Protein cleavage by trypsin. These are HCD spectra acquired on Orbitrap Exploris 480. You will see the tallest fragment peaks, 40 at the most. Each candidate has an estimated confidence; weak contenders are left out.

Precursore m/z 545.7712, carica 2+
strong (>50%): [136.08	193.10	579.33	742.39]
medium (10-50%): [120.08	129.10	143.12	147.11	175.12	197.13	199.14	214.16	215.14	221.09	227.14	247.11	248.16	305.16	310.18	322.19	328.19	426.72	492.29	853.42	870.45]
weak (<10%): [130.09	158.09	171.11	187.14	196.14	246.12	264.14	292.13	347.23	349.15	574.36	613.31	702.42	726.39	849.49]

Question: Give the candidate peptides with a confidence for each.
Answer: GYQYSGLFR
Confidence in the match: confident

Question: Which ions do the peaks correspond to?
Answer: 175.12 = y1 +R, 322.19 = y2 +F, 492.29 = y4 +GL, 579.33 = y5 +S, 742.39 = y6 +Y, 870.45 = y7 +Q, 221.09 = b2 +GY, 349.15 = b3 +Q, 158.09 = y1-17, 305.16 = y2-17, 853.42 = y7-17, 426.72 = y7-18^2, 193.10 = a2, 143.12 = GL-28 internal, 171.11 = GL internal, 264.14 = YQ-28 internal, 292.13 = YQ internal, 120.08 = Imm-F, 136.08 = Imm-Y
Likely co-fragmented peptide: QLFQNIVTK, charge 2, m/z 545.82; its peaks: 147.11 = y1, 248.16 = y2, 347.23 = y3, 574.36 = y5, 702.42 = y6, 849.49 = y7